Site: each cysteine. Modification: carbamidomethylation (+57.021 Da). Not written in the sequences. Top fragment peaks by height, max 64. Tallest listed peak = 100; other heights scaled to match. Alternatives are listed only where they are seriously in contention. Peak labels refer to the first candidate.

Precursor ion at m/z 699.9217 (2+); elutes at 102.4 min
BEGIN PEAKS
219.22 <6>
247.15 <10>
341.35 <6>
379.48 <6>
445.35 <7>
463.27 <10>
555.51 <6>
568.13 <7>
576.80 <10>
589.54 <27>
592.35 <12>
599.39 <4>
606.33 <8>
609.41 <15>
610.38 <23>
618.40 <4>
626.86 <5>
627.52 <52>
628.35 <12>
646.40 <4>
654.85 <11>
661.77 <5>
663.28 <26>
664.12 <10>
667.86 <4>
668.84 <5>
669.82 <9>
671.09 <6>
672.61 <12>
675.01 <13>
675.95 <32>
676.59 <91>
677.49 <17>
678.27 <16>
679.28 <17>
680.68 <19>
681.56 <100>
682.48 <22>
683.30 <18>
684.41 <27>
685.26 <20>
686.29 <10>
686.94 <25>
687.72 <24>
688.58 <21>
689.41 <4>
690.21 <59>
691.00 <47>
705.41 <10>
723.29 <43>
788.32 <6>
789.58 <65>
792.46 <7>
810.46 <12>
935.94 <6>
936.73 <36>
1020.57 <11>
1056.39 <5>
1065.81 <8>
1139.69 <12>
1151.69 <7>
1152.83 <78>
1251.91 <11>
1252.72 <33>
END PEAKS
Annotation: 219.22 a2; 247.15 b2; 379.48 y3; 445.35 b4-H2O; 463.27 b4; 568.13 y10-H2O^2+; 589.54 y5; 592.35 b5-H2O; 610.38 b5; 676.59 y6; 677.49 y6 iso1; 705.41 b6-H2O; 789.58 y7; 792.46 b7-H2O; 810.46 b7; 936.73 y8; 1020.57 b9; 1065.81 y9; 1152.83 y10; 1251.91 y11
Top candidate: FVSEFISPILIK[+6.0201]
Probability correct: 99%
Modified residues: a heavy SILAC label on K12
Elemental formula: C63[13C]6H109N13O17
Calculated mass: 1397.8266 Da
Error: +1.6 ppm
Share of listed intensity explained: 36%
Cleavages seen: 8 of 11
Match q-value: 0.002
Protein match: E3 ubiquitin-protein ligase listerin (RKR1, Q04781)
Position in protein: 1386-1397
Residues whose order the peaks leave open: P8-I9, L10-K12

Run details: The sample derives from Saccharomyces cerevisiae. The study looks for older proteins that are asymmetrically kept by budding yeast mother cells during division. Cells were synchronized in G1 with alpha-factor mating pheromone, then grown through one cycle while newly made proteins were labelled with a stable isotope amino acid. Mother and daughter cells were then separated and analysed in three datasets, each split into fractions. Recorded for this sample: material: mother cells; treatment: alpha-factor synchronization; time: one cell cycle after G1 release; fraction: fraction 10. enzyme=trypsin. Analysis was carried out on LTQ Orbitrap. The fragment scans are low resolution (about ±0.5 m/z).